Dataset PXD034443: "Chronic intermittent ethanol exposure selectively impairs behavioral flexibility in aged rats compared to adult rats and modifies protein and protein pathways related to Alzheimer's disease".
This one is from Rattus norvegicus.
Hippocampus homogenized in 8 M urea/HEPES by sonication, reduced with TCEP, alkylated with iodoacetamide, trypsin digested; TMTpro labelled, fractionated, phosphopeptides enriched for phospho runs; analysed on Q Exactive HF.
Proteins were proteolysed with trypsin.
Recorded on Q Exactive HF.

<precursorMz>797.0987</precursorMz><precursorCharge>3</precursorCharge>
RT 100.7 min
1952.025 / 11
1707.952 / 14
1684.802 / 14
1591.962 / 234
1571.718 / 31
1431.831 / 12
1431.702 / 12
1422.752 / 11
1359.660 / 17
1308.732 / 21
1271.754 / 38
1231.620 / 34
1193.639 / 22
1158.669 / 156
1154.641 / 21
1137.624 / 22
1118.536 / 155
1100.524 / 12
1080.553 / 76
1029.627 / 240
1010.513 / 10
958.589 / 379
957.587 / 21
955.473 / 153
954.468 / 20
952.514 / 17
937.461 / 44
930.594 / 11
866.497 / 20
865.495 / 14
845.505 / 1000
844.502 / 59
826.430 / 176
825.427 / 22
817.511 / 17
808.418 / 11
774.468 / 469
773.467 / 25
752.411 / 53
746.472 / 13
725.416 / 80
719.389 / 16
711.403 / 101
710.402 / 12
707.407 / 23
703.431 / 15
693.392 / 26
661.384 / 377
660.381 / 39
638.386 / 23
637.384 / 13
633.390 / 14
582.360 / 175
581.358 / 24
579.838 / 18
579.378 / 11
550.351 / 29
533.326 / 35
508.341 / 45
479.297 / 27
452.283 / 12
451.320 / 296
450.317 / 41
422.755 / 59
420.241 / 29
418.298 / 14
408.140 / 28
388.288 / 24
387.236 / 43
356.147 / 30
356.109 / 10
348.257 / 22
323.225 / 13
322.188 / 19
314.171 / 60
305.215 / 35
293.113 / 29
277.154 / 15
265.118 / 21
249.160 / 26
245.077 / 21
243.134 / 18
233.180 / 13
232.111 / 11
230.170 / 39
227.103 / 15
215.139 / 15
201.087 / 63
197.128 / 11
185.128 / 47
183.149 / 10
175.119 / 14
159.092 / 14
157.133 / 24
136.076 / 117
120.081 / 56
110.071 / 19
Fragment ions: 451.32 is y1, 582.36 is y2, 711.40 is y3, 826.43 is y4, 955.47 is y5, 1118.54 is y6, 1231.62 is y7, 1431.70 is y9, 808.42 is y11 2+, 420.24 is b1, 533.33 is b2, 661.38 is b3, 774.47 is b4, 845.51 is b5, 958.59 is b6, 1029.63 is b7, 1158.67 is b8, 1271.75 is b9, 693.39 is y3-H2O, 937.46 is y5-H2O, 1100.52 is y6-H2O, 1952.03 is y14-H2O, 633.39 is a3, 746.47 is a4, 817.51 is a5, 930.59 is a6, 157.13 is internal-LA-CO, 185.13 is internal-LA, 201.09 is internal-AE, 215.14 is internal-EL-CO, 243.13 is internal-EL, 245.08 is internal-ED, 249.16 is internal-LY-CO, 265.12 is internal-YE-CO, 277.15 is internal-LY, 293.11 is internal-YE, 314.17 is internal-LAE, 408.14 is internal-YED, 136.08 is imm(Y), 305.22 is cleaved tag
Leading candidate: [TMTpro]-DLQLALAELYEDEMK[TMTpro]
Posterior probability: 99%
Mods: a TMTpro tag on the N-terminus and a TMTpro tag on K15
Calculated monoisotopic mass: 2388.2744 Da
Precursor error: -0.0 ppm
Intensity explained: 74%
Taxon: Rattus norvegicus
Observed mass: 2388.274 Da
Probable second peptide in the scan: [TMTpro]-FVSSPEEILDVIDEGK[TMTpro], 3+, precursor 795.77. Ions: 508.34 is y2, 637.38 is y3, 638.39 is b3, 725.42 is b4, 752.41 is y4, 865.50 is y5, 1080.55 is b7, 1193.64 is b8